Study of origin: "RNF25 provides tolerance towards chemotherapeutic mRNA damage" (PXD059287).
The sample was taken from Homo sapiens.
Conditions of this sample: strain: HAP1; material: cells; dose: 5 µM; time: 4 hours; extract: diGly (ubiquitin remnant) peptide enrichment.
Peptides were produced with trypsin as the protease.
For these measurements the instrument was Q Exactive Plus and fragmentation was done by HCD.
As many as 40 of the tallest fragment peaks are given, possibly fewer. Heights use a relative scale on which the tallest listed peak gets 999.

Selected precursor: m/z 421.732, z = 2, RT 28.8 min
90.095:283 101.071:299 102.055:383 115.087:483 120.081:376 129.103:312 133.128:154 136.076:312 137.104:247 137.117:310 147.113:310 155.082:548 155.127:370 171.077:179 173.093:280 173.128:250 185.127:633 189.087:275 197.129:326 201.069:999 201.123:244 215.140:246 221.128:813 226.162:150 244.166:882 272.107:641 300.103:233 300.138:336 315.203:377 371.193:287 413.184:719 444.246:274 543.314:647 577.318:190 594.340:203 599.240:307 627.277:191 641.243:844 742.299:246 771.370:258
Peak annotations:
* 594.340 = y5+
* 133.128 = y1-H2O+
* 577.318 = y5-NH3+
* 221.128 = a2+
* 101.071 = Imm-Q
* 120.081 = Imm-F
Putative peptide: TFQDLSK[+4.0251] (prob. 40%)
Measured neutral mass: 841.449 Da